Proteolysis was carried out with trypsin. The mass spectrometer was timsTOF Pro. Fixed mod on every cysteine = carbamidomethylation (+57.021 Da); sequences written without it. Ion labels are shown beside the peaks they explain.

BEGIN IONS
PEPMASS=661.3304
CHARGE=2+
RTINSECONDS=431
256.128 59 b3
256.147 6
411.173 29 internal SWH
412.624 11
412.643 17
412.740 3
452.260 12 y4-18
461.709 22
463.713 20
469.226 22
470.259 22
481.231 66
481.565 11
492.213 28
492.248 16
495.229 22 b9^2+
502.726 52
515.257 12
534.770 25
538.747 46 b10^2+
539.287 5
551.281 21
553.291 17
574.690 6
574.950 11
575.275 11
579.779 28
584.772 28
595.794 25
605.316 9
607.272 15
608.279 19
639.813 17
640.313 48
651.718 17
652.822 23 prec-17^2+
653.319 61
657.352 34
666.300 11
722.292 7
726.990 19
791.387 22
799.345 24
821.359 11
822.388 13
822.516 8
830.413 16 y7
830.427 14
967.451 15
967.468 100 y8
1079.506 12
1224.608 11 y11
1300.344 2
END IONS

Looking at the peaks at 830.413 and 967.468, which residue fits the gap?
Gap 137.055: histidine (H), residue mass 137.059.

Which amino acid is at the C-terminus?
It is lysine (K).

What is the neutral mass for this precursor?
The neutral mass is 1320.646 Da, from (m/z − 1.00728) × 2.

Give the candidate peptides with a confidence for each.
PGTVHSSWHSVK (prob. 0.99)